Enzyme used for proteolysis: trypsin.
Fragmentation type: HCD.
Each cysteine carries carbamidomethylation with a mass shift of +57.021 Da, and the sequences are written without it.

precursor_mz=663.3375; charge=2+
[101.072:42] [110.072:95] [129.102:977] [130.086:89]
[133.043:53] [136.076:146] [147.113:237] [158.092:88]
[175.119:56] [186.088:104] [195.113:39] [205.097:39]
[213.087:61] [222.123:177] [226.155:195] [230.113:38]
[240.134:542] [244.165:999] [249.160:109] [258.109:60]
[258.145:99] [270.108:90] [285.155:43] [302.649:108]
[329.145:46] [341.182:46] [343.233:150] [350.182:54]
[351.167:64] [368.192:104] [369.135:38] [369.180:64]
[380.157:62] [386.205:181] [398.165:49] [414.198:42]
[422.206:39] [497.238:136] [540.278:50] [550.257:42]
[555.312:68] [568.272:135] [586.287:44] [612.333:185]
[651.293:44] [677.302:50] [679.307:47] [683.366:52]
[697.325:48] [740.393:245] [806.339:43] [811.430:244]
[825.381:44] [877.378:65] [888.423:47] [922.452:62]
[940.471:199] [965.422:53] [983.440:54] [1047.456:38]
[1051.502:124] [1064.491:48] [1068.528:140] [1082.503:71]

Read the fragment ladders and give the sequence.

Precursor at m/z 663.3375 and 2+, hence neutral mass 1324.660 Da.

The y series is read from the C-terminus and starts from water plus a proton (19.018):
y1 147.113: +128.095 = K
y2 244.165: +97.052 = P
y3 343.233: +99.068 = V
y5 555.312: +212.079 = tentatively D + P, order unknown
y6 612.333: +57.021 = G
y7 683.366: +71.033 = A
y8 740.393: +57.027 = G
y9 811.430: +71.037 = A
y10 940.471: +129.041 = E
y11 1068.528: +128.057 = Q
From: last y ion; to: whole peptide (MH+); difference: 257.14 = tentatively E + K, or R + T, order unknown

Reading the b ions from the N-terminus, with a proton (1.007) as the start:
b2 258.145: +257.138 = tentatively E + K, or R + T, order unknown
b3 386.205: +128.060 = Q
b5 586.287: +200.082 = tentatively A + E, order unknown
b 983.440: +397.153 = a gap that this step does not resolve
b 1082.503: +99.063 = V
Last b ion to MH+ minus water: 225.15 = tentatively K + P, order unknown

Together the steps give <gap 257.138>QEAGAG<gap 212.079>VPK, with each open stretch written as its mass.

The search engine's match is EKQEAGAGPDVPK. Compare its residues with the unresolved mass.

- EK: calculated 257.138, observed 257.138
- PD: calculated 212.080, observed 212.079
The whole peptide comes to 1324.662 Da, against 1324.660 measured.

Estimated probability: 99%
Peak identities: 101.072 is imm(Q), 129.102 is y1-H2O, 130.086 is y1-NH3, 147.113 is y1, 186.088 is GAG internal, 213.087 is PD internal, 226.155 is y2-H2O, 230.113 is QE-CO internal, 240.134 is b2-H2O, 244.165 is y2, 258.109 is QE internal, 258.145 is b2, 270.108 is GPD internal, 329.145 is QEA internal, 343.233 is y3, 368.192 is b3-H2O, 369.180 is b3-NH3, 386.205 is b3, 497.238 is b4-H2O, 555.312 is y5, 568.272 is b5-H2O, 586.287 is b5, 612.333 is y6, 683.366 is y7, 740.393 is y8, 811.430 is y9, 922.452 is y10-H2O, 940.471 is y10, 965.422 is b10-H2O, 983.440 is b10, 1051.502 is y11-NH3, 1064.491 is b11-H2O, 1068.528 is y11, 1082.503 is b11